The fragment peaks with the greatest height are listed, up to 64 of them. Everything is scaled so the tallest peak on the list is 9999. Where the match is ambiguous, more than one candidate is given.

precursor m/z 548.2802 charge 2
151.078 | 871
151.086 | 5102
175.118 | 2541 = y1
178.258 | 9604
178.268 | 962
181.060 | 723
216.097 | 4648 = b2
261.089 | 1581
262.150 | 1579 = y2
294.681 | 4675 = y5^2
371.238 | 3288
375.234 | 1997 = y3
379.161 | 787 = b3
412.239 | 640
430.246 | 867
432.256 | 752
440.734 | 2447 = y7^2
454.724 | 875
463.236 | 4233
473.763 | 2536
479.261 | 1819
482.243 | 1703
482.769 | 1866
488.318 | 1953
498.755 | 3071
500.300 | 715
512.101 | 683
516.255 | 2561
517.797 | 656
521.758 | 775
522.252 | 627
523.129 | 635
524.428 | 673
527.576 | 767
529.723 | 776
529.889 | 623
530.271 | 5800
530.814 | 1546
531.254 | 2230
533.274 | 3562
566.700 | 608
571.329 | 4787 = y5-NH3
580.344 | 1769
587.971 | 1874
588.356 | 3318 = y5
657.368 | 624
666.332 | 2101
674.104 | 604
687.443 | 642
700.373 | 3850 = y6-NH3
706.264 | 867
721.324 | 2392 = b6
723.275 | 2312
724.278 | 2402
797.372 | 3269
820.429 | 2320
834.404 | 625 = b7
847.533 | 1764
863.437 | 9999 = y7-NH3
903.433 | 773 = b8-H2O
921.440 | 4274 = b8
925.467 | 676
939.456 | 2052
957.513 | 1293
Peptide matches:
- SQYEGRISR 0.99
Molecular formula: C45H74N16O16 | Monoisotopic mass: 1094.5469 Da | Precursor error: -0.9 ppm | Intensity explained: 35% | Cleavages seen: 6 of 8 | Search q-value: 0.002 | Protein match: Nucleoprotein TPR (TPR, P12270) | Position in protein: 1604-1612 | Organism: Homo sapiens | Residues whose order the peaks leave open: S1-Q2, G5-R6

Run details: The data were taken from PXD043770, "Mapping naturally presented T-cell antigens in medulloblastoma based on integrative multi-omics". Derived from Homo sapiens. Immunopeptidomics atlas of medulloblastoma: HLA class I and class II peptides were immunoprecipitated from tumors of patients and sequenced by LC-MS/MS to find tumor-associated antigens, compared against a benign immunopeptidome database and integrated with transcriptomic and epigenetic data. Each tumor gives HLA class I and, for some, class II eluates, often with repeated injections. Sample details: material: brain tumor tissue; clinical group: medulloblastoma; extract: HLA class I immunoprecipitation (W6/32). The samples were not digested with a protease. Note that the data were acquired on Orbitrap Fusion Lumos with CID fragmentation.